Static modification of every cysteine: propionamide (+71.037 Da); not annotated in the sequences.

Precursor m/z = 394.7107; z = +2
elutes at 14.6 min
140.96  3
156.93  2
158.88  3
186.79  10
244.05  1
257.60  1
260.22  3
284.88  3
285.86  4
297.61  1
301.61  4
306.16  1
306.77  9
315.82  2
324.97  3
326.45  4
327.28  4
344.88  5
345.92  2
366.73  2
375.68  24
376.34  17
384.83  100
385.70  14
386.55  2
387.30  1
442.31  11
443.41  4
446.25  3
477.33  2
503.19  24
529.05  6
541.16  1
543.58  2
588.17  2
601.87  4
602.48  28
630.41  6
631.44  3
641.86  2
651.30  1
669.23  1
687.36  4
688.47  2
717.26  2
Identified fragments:
mz,ion
158.88,a2+
186.79,b2+
260.22,y2+
285.86,b3+
301.61,y6++
324.97,b4-H2O+
446.25,y4+
503.19,y5+
529.05,b6+
602.48,y6+
Peptide: ADVGADIK
How sure: very strong, 99%
Modified residues: none
Theoretical neutral mass: 787.4076 Da
Precursor mass error: -0.9 ppm
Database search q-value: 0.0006
Measured neutral mass: 787.407 Da
Order not shown by the fragments: A1-D2, A5-D6, I7-K8

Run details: The sample derives from Desulfovibrio falkowii. Sample conditions: strain: G11 (DSM 7057); material: cells; medium: heterotrophic (acetate/H2/CO2/sulphate); time: late exponential phase. Peptides were produced with trypsin as the protease. Mass spectrometer: LTQ Orbitrap. Fragmentation method: CID. Fragment tolerance: 0.5 m/z.